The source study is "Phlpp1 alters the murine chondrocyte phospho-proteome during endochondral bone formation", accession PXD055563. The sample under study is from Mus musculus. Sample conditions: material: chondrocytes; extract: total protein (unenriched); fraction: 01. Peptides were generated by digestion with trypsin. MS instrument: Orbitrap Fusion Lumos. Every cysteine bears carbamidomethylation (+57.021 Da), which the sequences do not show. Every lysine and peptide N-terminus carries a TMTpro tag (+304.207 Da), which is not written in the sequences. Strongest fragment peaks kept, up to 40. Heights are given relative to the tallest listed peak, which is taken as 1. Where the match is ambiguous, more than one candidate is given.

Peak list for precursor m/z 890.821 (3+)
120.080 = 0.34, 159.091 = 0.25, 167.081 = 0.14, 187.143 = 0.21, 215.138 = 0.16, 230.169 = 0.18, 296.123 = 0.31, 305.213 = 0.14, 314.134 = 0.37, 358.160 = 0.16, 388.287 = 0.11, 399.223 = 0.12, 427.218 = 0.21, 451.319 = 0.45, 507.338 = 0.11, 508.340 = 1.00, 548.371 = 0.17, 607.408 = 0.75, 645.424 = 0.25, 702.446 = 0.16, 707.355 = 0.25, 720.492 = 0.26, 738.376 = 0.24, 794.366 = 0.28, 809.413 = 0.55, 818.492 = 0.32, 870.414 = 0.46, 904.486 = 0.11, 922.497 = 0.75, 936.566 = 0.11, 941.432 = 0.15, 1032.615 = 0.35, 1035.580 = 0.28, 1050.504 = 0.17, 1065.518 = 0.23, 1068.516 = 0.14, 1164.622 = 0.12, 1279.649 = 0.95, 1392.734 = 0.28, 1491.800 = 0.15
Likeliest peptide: ADSEYPTWLFQVNLGPPK, 90%
Mods: only the fixed ones; Elemental formula: C113[13C]14H190N24[15N]4O34; Share of listed intensity explained: 24%; Bond coverage: 7 of 17; Source protein: Large ribosomal subunit protein mL54 (Mrpl54, Q9CPW3); Residues: 85-102; Organism: Mus musculus; Precursor neutral mass: 2669.441 Da
Assigned peaks: y_1+ 451.319, y_2+ 548.371, y_3+ 645.424, y_4+ 702.446, b_4+ 707.355, b_5+ 870.414, b_7+ 1068.516, b_7-H2O+ 1050.504, F immonium 120.080, W immonium 159.091, cleaved tag 305.213